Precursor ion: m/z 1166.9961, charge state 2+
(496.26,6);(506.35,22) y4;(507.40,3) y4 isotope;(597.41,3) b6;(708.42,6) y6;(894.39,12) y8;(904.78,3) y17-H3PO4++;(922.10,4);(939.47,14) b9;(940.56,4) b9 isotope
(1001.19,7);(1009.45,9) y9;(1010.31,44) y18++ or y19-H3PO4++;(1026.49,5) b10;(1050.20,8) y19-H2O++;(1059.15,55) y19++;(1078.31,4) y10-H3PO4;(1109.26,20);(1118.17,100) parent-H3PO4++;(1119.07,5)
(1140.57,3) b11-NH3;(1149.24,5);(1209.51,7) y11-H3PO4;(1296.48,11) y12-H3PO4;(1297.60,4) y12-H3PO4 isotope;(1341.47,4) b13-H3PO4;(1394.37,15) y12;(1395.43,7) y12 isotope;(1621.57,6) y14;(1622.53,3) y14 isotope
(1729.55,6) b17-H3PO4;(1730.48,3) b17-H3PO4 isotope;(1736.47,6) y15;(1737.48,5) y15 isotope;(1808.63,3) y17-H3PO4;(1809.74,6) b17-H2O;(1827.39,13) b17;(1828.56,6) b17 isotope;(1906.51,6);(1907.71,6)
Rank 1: TDPIGLDNLSMS[Phospho]DGESDPVYK (95%)
Mods: phosphorylation on S12 | Monoisotopic mass: 2331.9818 Da | Precursor error: -1.8 ppm | Intensity explained: 87%

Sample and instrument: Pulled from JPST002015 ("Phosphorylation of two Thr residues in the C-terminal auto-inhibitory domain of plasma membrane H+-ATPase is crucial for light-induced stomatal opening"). This sample is of Arabidopsis thaliana origin. The sample: material: guard cell protoplasts; extract: phosphopeptides (HAMMOC enrichment). Proteolysis: trypsin. The peptides were measured on LTQ Orbitrap. The fragment scans are low resolution (about ±0.5 m/z).